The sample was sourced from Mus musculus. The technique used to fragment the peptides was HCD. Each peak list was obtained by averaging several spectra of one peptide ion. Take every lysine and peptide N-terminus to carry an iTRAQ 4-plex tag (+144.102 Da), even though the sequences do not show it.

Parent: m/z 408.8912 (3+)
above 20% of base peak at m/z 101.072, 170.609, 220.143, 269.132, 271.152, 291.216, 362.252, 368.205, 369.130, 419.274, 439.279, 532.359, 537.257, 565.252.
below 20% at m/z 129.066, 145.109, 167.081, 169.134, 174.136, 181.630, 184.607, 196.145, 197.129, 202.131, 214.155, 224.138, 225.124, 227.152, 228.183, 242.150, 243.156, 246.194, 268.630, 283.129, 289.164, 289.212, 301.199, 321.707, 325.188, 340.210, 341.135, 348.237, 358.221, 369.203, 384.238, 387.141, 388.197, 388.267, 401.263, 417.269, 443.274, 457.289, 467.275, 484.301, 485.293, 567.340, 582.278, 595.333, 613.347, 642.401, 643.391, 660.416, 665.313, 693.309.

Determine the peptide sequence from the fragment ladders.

Precursor at m/z 408.8912 and 3+, hence neutral mass 1223.652 Da.

y ladder as read from the C-terminus, with water plus a proton (19.018) as the base:
y1 291.216: +272.198 = K(+144.10)
y2 362.252: +71.036 = A
y3 419.274: +57.022 = G
y4 532.359: +113.085 = L/I
y5 660.416: +128.057 = Q
Subtract the last y ion from the whole peptide (MH+): 564.24 = an open gap

Take a proton (1.007) as the start and read the b series from the N-terminus:
b1 202.131: +201.124 = G with the terminal +144.10
b2 369.130: +166.999 = S(+79.97)
b4 565.252: +196.122 = tentatively P + V, order unknown
b5 693.309: +128.057 = Q

Combined: GS[+79.9663](196.122 Da)QLGAK. These steps give only the mass of each gap. Leu and Ile weigh the same, so both are written L.

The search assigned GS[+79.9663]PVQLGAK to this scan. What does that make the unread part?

PV weighs 196.121, for the gap of 196.122.
The whole peptide comes to 1223.652 Da, against 1223.652 measured.

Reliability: secure, 99%
Peak annotations:
  419.274 y3
  271.152 b2-H3PO4
  291.216 y1
  532.359 y4
  101.072 Q immonium
  537.257 a4
  362.252 y2
  369.130 b2
  565.252 b4
  368.205 b3-H3PO4
  145.109 cleaved tag
  467.275 b4-H3PO4
  643.391 y5-NH3
  693.309 b5
  595.333 b5-H3PO4
  197.129 PV internal
  202.131 b1
  129.066 GA internal
  369.203 b3-H3PO4 isotope
  214.155 QL-CO internal
  174.136 a1
  169.134 PV-CO internal
  181.630 y2(2+)
  341.135 a2
  401.263 y3-H2O
  325.188 PVQ internal
  665.313 a5
  660.416 y5
  242.150 QL internal